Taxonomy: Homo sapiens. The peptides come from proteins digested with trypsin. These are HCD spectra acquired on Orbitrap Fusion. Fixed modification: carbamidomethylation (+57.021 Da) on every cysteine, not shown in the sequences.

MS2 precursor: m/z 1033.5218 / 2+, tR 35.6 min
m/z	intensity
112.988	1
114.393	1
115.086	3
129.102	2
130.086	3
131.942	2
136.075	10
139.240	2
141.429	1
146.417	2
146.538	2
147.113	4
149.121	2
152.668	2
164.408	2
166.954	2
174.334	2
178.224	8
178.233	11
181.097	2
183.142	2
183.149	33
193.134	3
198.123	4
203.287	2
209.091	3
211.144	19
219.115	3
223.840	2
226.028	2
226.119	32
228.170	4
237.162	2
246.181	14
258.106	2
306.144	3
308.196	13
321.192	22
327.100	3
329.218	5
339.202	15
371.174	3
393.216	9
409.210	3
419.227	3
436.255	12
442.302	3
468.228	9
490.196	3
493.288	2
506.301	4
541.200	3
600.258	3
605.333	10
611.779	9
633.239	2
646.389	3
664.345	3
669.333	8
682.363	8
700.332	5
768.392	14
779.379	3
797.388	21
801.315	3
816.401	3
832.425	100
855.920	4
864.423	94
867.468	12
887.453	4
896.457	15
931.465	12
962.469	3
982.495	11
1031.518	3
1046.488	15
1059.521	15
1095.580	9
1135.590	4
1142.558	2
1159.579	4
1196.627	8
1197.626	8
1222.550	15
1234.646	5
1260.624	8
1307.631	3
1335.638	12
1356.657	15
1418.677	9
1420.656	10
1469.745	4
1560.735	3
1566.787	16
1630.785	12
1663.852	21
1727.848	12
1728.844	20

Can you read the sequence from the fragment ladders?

The precursor sits at m/z 1033.5218 with charge 2+, so the neutral mass is 2065.029 Da.

y ions read from the C-terminal end; the starting point is water plus a proton (19.018):
y1 147.113: +128.095 = K
y2 246.181: +99.068 = V
y3 393.216: +147.035 = M(+15.99)
y4 506.301: +113.085 = L/I
y5 669.333: +163.032 = M(+31.99)
y7 931.465: +262.132 = a gap that fits V + Y (order open)
y8 1046.488: +115.023 = D
y9 1159.579: +113.091 = L/I
y10 1260.624: +101.045 = T
y11 1420.656: +160.032 = C(+57.02)
y13 1630.785: +210.129 = a gap that fits L/I + P (order open)
y14 1727.848: +97.063 = P
From the final y ion to the full peptide (MH+): 338.19 = an unread stretch

From the N-terminus, the b series, with one proton (1.007) as its origin:
b2 211.144: +210.137 = a gap that fits L/I + P (order open)
b3 339.202: +128.058 = Q
b4 436.255: +97.053 = P
b6 646.389: +210.134 = a gap that fits L/I + P (order open)
b 1135.590: +489.201 = an unread stretch
b 1234.646: +99.056 = V
b 1560.735: +326.089 = an unread stretch

Across the two ladders, b 1234.646 to the complement of y 669.333: 163.06 = Y

These steps get as far as <210.137>QP<210.134>CTLDVYM(+31.99)LM(+15.99)VK, leaving the gaps open. L is written for L/I.

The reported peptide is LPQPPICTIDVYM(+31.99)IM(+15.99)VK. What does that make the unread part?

210.137 Da is LP, whose residues add up to 210.137.
210.134 Da is PI, whose residues add up to 210.137.
Whole peptide: calculated 2065.030 Da, measured 2065.029.

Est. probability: 0.90
Annotation: 147.11 (y1+), 246.18 (y2+), 393.22 (y3+), 506.30 (y4+), 669.33 (y5+), 931.47 (y7+), 1046.49 (y8+), 1159.58 (y9+), 1260.62 (y10+), 1420.66 (y11+), 1630.79 (y13+), 1727.85 (y14+), 864.42 (y14++), 211.14 (b2+), 339.20 (b3+), 436.26 (b4+), 646.39 (b6+), 1135.59 (b10+), 1234.65 (b11+), 1560.74 (b13+), 129.10 (y1-H2O+), 130.09 (y1-NH3+), 228.17 (y2-H2O+), 329.22 (y3-CH4SO+), 442.30 (y4-CH4SO+), 605.33 (y5-CH4SO+), 768.39 (y6-CH4SO+), 867.47 (y7-CH4SO+), 982.50 (y8-CH4SO+), 1095.58 (y9-CH4SO+), 1142.56 (y9-NH3+), 1196.63 (y10-CH4SO+), 1356.66 (y11-CH4SO+), 1469.75 (y12-CH4SO+), 1566.79 (y13-CH4SO+), 1663.85 (y14-CH4SO+), 832.43 (y14-CH4SO++), 855.92 (y14-NH3++), 193.13 (b2-H2O+), 321.19 (b3-H2O+), 419.23 (b4-NH3+), 183.15 (a2+), 308.20 (PPI internal), 371.17 (PIC internal), 468.23 (PPIC internal), 490.20 (CTID internal), 541.20 (DVYM(+31.99) internal), 682.36 (PPICTI internal), 700.33 (PICTID internal), 136.08 (Imm-Y), 1197.63 (y10-CH4SO+ iso1), 1728.84 (y14+ iso1)